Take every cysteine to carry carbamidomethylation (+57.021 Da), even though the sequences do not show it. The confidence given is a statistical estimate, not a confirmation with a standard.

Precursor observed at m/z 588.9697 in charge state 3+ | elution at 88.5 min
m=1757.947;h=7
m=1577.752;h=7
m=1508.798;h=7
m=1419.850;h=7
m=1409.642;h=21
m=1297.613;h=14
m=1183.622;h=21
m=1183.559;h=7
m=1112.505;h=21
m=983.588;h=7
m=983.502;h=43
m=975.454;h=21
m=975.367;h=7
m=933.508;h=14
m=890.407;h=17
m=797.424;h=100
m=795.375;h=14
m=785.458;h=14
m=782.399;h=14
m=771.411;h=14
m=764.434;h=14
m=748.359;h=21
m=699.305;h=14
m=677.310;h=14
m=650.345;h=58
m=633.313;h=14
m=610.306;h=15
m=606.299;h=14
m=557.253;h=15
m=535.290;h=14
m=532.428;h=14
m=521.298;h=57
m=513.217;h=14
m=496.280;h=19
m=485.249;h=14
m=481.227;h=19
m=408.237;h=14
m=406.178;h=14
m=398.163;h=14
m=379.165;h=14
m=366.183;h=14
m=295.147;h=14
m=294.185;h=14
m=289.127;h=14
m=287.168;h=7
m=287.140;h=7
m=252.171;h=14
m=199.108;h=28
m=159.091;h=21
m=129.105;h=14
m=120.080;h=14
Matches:
#1 GVIPTNAEWFEINFK (confidence 99%)
Modified residues: none
Formula: C84H121N19O23
Mass error: -0.6 ppm
Measured neutral mass: 1763.887 Da
Residues whose order the peaks leave open: G1-I3, P4-T5, A7-E8, I12-N13, F14-K15
Matched peaks:
m=1757.947;h=7 [n/a]
m=1577.752;h=7 [n/a]
m=1508.798;h=7 [n/a]
m=1419.850;h=7 [n/a]
m=1409.642;h=21 [n/a]
m=1297.613;h=14 [y10]
m=1183.622;h=21 [n/a]
m=1183.559;h=7 [y9]
m=1112.505;h=21 [n/a]
m=983.588;h=7 [n/a]
m=983.502;h=43 [y7]
m=975.454;h=21 [n/a]
m=975.367;h=7 [n/a]
m=933.508;h=14 [n/a]
m=890.407;h=17 [n/a]
m=797.424;h=100 [y6]
m=795.375;h=14 [n/a]
m=785.458;h=14 [n/a]
m=782.399;h=14 [b8]
m=771.411;h=14 [n/a]
m=764.434;h=14 [n/a]
m=748.359;h=21 [y12^2]
m=699.305;h=14 [internal PTNAEW]
m=677.310;h=14 [n/a]
m=650.345;h=58 [y5]
m=633.313;h=14 [y5-NH3]
m=610.306;h=15 [n/a]
m=606.299;h=14 [n/a]
m=557.253;h=15 [n/a]
m=535.290;h=14 [n/a]
m=532.428;h=14 [n/a]
m=521.298;h=57 [y4]
m=513.217;h=14 [n/a]
m=496.280;h=19 [n/a]
m=485.249;h=14 [n/a]
m=481.227;h=19 [n/a]
m=408.237;h=14 [n/a]
m=406.178;h=14 [n/a]
m=398.163;h=14 [n/a]
m=379.165;h=14 [n/a]
m=366.183;h=14 [n/a]
m=295.147;h=14 [n/a]
m=294.185;h=14 [y2]
m=289.127;h=14 [n/a]
m=287.168;h=7 [n/a]
m=287.140;h=7 [n/a]
m=252.171;h=14 [b3-H2O]
m=199.108;h=28 [n/a]
m=159.091;h=21 [W immonium]
m=129.105;h=14 [a2]
m=120.080;h=14 [F immonium]

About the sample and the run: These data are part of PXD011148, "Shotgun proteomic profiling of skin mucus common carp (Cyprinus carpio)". The sample under study is from Cyprinus carpio. Experimental condition: material: skin mucus; treatment: non-exposed control; group: non-exposed control. Cleaved with trypsin. Instrument used: TripleTOF 5600.